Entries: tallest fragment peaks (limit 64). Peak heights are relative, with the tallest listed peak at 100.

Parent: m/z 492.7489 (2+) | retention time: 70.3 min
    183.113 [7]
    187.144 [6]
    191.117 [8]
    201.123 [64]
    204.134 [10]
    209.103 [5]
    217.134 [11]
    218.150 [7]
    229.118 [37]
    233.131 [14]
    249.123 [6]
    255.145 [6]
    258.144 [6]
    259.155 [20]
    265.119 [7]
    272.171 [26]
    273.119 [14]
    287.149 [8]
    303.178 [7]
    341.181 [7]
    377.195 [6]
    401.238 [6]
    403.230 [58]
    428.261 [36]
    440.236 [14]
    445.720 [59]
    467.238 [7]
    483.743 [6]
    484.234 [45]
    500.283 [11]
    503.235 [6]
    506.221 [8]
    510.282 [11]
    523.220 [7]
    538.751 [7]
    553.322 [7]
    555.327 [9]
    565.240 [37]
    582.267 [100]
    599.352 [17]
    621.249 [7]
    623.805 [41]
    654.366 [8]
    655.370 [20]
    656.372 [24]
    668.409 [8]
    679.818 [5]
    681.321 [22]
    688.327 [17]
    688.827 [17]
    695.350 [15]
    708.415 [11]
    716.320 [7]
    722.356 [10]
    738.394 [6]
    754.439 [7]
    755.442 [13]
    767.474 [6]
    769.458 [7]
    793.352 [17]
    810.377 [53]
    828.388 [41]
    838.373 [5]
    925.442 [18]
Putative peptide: RFYDIDR
Estimated confidence: almost certain
Modified residues: none; Molecular formula: C44H65N13O13; Precursor mass error: +0.8 ppm; Bonds covered: 6 of 6; Neutral mass: 983.483 Da; Residues whose order the peaks leave open: none
Peak annotations:
- b4, 582.267
- y3, 403.230
- b6, 810.377
- p-NH3^2, 484.234
- y6, 828.388
- b4-NH3, 565.240
- y5, 681.321
- b6-NH3, 793.352
- b5, 695.350
- y2-NH3, 273.119
- b2-NH3, 287.149
- b3, 467.238
- p-H2O^2, 483.743
Likely also present: DLVTIHAGR/2 at m/z 491.28, with b2 229.118, y3 303.178, y4 440.236, y5 553.322, y6 654.366

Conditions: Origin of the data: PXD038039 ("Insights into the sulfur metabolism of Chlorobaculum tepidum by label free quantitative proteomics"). The sample was sourced from Chlorobaculum tepidum TLS. Sample details: material: whole cell lysate; time: 20 hours post incubation. Protease for the digest: trypsin. Note that fragmentation was by HCD.